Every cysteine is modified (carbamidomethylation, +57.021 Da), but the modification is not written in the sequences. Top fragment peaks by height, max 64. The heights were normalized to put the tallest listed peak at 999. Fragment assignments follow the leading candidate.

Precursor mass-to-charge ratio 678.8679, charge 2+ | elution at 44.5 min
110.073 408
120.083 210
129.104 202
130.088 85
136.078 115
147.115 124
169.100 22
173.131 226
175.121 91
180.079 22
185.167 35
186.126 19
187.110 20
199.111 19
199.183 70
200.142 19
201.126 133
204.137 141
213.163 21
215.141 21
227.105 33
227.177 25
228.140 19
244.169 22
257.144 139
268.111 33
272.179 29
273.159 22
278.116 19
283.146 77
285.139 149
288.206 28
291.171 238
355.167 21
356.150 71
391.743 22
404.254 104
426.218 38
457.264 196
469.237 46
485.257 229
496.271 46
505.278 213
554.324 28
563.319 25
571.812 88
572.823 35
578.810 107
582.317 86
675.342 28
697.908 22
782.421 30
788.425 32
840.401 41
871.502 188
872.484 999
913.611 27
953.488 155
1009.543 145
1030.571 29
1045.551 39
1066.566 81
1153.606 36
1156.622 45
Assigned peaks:
y1 +K 147.115
y2 +G 204.137
y3 +S 291.171
y4 +L 404.254
y8 872.484
y9 +H 1009.543
y9²⁺ 505.278
y10 +F 1156.622
y10²⁺ 578.810
b2 +SL 201.126
b4 +FH 485.257
b5 +P 582.317
b7 +EQ(+0.98) 840.401
b8 +L 953.488
b9 +L 1066.566
b10 +S 1153.606
y1-H2O 129.104
y1-NH3 130.088
y2-H2O 186.126
y2-NH3 187.110
y3-H2O 273.159
y9-H2O²⁺ 496.271
a2 173.131
a4 457.264
int PE-CO 199.111
int LL-CO 199.183
int PE 227.105
int LL 227.177
int FH-CO 257.144
int FH 285.139
int PEQ(+0.98) 356.150
int PEQ(+0.98)L 469.237
imm. H 110.073
imm. F 120.083
Leading candidate: SLFHPEQ(+0.98)LLSGK (confident, 99%)
Modified residues: deamidation on Q7 | Molecular formula: C62H97N15O19 | Calculated monoisotopic mass: 1355.7085 Da | Intensity explained: 80% | Bond coverage: 9 of 11 | Measured neutral mass: 1355.721 Da

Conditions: Source organism: Homo sapiens. Proteolysis was carried out with trypsin. Acquired with HCD fragmentation.